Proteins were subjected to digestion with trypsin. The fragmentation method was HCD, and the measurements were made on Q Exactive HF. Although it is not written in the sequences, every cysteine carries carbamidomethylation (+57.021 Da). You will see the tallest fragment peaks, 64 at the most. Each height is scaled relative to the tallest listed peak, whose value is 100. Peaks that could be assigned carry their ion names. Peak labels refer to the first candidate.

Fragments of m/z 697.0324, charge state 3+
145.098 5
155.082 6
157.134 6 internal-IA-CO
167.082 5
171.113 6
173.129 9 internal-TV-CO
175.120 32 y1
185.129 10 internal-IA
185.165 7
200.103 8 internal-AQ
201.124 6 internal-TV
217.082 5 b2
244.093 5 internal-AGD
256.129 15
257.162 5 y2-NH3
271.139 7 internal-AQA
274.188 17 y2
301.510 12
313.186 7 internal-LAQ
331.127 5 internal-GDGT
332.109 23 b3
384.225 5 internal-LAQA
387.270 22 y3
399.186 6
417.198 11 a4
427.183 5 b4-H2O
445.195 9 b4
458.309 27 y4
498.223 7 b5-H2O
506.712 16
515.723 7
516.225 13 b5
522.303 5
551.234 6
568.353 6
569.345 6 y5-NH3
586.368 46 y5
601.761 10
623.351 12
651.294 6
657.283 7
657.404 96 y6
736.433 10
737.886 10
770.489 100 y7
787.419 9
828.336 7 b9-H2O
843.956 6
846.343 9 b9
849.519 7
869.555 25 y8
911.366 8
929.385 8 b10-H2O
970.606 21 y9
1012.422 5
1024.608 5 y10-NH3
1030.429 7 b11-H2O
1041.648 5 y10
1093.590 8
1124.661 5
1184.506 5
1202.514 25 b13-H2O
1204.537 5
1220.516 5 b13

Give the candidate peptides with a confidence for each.
TN(+0.98)DIAGDGTTTATVLAQALVR
Certainty: fairly high

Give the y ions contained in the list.
y1, y2, y3, y4, y5, y6, y7, y8, y9 and y10.